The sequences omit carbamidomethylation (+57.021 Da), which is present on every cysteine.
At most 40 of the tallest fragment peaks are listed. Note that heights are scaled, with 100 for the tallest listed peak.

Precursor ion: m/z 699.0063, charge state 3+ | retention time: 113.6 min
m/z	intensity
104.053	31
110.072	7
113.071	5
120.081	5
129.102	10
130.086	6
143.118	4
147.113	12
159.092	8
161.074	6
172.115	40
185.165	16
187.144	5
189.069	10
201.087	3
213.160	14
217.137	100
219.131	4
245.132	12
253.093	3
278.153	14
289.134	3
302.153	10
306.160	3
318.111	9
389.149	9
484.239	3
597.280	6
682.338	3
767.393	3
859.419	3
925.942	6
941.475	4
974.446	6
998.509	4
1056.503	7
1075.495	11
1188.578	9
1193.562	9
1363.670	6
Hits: {"MIGMEAVGIHDTTFNSIMK": "99%"}
Modified residues: none
Calculated mass: 2093.9948 Da
Precursor mass error: +1.1 ppm
Matched intensity: 68%
Bonds covered: 9 of 18
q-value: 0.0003
Species: Chlamydomonas reinhardtii
Precursor neutral mass: 2093.997 Da
Labelled peaks:
104.053	31	immonium M
110.072	7	immonium H
113.071	5	unknown
120.081	5	immonium F
129.102	10	y1-H2O+
130.086	6	y1-NH3+
143.118	4	unknown
147.113	12	y1+
159.092	8	unknown
161.074	6	int GM-CO
172.115	40	unknown
185.165	16	unknown
187.144	5	unknown
189.069	10	int GM
201.087	3	int EA
213.160	14	unknown
217.137	100	a2+
219.131	4	unknown
245.132	12	b2+
253.093	3	int HD
278.153	14	y2+
289.134	3	unknown
302.153	10	b3+
306.160	3	unknown
318.111	9	int GME
389.149	9	int GMEA
484.239	3	unknown
597.280	6	y10++
682.338	3	y12++
767.393	3	y14++
859.419	3	unknown
925.942	6	y17++
941.475	4	y8+
974.446	6	unknown
998.509	4	unknown
1056.503	7	y9+
1075.495	11	unknown
1188.578	9	unknown
1193.562	9	y10+
1363.670	6	y12+

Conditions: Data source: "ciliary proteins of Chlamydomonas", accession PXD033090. organism=Chlamydomonas reinhardtii. For digestion, trypsin was used. Tandem mass spectra were obtained on Q Exactive HF by means of HCD fragmentation.